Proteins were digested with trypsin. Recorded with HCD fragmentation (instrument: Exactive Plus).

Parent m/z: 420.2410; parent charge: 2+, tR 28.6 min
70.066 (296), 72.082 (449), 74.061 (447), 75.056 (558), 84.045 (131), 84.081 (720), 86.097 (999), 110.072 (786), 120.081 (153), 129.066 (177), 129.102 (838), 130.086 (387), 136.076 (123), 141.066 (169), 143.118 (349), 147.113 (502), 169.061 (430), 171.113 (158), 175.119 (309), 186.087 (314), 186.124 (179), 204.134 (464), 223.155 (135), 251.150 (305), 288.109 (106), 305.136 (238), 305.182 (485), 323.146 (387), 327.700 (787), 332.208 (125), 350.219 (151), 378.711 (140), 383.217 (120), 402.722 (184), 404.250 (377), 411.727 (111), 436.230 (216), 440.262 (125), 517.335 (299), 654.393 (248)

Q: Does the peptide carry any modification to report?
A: None to report.

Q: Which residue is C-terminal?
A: Lysine [K].

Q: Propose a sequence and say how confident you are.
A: GQHLVTGK
Confidence: 0.99

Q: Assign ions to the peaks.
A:
* 72.082 = imm. V
* 74.061 = imm. T
* 84.045 = imm. Q-NH3
* 84.081 = imm. K-NH3
* 86.097 = imm. L/I
* 110.072 = imm. H
* 129.102 = y1-H2O+
* 130.086 = y1-NH3+
* 147.113 = y1+
* 169.061 = b2-NH3+
* 186.087 = b2+
* 186.124 = y2-H2O+
* 204.134 = y2+
* 223.155 = int(HL-CO)
* 251.150 = int(HL)
* 305.136 = b3-H2O+
* 305.182 = y3+
* 323.146 = b3+
* 327.700 = y6++
* 350.219 = int(HLV)
* 383.217 = y7-NH3++
* 404.250 = y4+
* 411.727 = p-NH3++
* 436.230 = b4+
* 517.335 = y5+
* 654.393 = y6+